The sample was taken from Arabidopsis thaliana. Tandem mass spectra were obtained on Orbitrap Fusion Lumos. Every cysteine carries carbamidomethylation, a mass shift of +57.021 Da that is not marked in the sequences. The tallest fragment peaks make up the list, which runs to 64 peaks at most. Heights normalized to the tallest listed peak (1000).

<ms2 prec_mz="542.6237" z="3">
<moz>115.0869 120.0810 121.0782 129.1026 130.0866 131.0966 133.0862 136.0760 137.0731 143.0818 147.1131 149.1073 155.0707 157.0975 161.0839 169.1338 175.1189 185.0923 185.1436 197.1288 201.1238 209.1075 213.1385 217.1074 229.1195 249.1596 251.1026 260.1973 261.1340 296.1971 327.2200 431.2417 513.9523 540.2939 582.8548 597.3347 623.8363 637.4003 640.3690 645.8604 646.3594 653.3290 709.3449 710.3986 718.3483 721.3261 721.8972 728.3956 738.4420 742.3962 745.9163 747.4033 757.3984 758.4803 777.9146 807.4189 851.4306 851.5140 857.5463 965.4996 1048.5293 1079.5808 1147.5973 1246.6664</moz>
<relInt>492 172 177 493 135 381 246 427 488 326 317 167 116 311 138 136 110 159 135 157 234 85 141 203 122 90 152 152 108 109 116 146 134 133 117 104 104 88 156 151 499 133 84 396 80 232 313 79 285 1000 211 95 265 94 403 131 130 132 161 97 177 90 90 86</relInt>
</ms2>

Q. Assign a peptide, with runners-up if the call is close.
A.
* AAGM[Oxidation]DGQKITYTLIK: 99%

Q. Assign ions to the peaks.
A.
a2: 115.0869
y1-H2O: 129.1026
y1-NH3: 130.0866
imm. Y: 136.0760
b2: 143.0818
y1: 147.1131
y2: 260.1973
y10²⁺: 582.8548
y11²⁺: 640.3690
y13-CH4SO²⁺: 710.3986
y6: 738.4420
y13²⁺: 742.3962
y14-CH4SO²⁺: 745.9163
y14²⁺: 777.9146

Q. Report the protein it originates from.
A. V-type proton ATPase catalytic subunit A (VHA-A, O23654), residues 561 to 575.

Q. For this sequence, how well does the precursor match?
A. From the calculated m/z, 542.6238, an error of -0.1 ppm follows.

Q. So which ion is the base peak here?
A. Peak m/z 742.3962 -> y13²⁺: the last 13 residues (GMDGQKITYTLIK), charge 2+.